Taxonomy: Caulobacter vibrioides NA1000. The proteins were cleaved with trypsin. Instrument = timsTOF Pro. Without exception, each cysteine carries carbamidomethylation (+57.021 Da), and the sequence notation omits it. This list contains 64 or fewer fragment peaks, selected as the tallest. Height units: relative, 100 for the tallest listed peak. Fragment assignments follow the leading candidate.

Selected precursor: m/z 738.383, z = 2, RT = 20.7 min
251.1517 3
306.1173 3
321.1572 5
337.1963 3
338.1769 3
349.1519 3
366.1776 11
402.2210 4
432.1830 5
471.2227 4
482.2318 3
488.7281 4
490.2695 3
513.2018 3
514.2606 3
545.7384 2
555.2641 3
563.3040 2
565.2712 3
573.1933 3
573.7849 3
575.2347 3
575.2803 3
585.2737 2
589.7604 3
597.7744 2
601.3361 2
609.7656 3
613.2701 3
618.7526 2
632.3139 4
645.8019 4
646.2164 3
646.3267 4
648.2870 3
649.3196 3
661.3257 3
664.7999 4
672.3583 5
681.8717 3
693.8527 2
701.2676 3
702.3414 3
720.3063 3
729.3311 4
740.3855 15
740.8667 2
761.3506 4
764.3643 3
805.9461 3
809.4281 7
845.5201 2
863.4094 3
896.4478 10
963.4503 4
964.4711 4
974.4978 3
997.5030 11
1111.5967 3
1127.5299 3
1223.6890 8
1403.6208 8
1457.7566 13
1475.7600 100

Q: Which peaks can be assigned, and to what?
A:
601.3361 → y5
672.3583 → y6
809.4281 → y7
896.4478 → y8
997.5030 → y9
1223.6890 → y11
366.1776 → b3
471.2227 → y4-NH3
649.3196 → b6-H2O
338.1769 → a3
1475.7600 → parent

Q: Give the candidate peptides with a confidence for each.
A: DHILTSHALSPER (secure)

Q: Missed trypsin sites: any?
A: It has none.